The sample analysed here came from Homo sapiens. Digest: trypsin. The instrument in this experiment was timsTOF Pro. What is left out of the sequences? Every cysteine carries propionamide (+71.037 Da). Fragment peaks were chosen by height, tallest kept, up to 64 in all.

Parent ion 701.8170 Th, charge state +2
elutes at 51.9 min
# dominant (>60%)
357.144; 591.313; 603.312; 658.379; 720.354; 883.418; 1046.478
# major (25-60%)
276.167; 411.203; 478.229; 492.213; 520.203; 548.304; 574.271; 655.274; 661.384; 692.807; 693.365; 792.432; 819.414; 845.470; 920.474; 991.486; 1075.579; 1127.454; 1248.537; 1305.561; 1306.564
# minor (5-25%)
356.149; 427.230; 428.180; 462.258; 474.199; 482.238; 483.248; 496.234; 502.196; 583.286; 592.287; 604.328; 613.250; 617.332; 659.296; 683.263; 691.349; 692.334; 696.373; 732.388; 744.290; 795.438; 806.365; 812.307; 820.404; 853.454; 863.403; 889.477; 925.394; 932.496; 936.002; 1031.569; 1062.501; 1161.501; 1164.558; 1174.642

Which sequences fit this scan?
PGSDYYELSDTR
Confidence in the match: firm

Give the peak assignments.
276.167,y2
357.144,b4
478.229,y4
502.196,b5-H2O
520.203,b5
591.313,y5
655.274,a6
683.263,b6
692.807,parent-H2O 2+
720.354,y6
812.307,b7
883.418,y7
925.394,b8
1046.478,y8
1127.454,b10
1161.501,y9
1248.537,y10
1305.561,y11
1306.564,y11 13C

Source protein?
Microtubule-associated protein 2 (MAP2, P11137), residues 588 to 599.

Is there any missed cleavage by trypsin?
Missed cleavages: none.

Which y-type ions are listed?
y2, y4, y5, y6, y7, y8, y9, y10 and y11.

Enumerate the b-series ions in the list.
b4, b5, b6, b7, b8 and b10.